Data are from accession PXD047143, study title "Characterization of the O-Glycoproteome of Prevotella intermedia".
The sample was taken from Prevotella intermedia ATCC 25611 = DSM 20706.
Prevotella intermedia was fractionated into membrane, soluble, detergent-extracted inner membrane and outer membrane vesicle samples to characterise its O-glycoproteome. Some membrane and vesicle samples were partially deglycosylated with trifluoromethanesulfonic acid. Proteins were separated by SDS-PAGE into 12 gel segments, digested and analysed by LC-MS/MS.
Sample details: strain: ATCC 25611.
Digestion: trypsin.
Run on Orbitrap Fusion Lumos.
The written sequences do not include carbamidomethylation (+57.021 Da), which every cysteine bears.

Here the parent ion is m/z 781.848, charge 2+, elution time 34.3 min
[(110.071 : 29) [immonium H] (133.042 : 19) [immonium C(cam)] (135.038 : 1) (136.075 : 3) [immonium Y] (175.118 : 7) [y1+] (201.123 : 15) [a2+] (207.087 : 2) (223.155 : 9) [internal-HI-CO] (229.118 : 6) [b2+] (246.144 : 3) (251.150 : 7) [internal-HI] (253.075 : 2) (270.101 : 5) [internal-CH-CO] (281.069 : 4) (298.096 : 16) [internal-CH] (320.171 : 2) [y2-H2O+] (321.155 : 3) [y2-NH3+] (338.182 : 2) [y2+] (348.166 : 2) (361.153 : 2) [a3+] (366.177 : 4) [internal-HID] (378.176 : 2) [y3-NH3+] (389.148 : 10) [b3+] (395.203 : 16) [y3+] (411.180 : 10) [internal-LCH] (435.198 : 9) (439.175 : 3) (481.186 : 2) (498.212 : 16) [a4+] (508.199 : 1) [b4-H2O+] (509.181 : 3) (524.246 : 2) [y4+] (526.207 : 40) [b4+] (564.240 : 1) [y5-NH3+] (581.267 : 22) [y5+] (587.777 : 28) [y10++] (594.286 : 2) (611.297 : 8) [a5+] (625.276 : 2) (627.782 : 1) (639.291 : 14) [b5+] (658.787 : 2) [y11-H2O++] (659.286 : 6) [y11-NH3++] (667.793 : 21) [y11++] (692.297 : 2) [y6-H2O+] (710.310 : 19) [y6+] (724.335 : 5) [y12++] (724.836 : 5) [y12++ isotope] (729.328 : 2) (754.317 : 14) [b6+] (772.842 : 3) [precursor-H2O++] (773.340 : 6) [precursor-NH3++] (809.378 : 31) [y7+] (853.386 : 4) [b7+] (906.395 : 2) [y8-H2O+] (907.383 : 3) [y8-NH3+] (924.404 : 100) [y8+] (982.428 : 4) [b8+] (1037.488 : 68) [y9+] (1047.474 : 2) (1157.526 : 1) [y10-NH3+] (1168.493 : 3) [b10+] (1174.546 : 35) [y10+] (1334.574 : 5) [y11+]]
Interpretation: DLCHIDVEGEGYR
How sure: 99%
Close rivals: n/a
PTMs: only the fixed ones | Calculated monoisotopic mass: 1561.6831 Da | Share of listed intensity explained: 94% | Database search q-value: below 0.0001 | Neutral mass: 1561.681 Da | Residues whose order the peaks leave open: none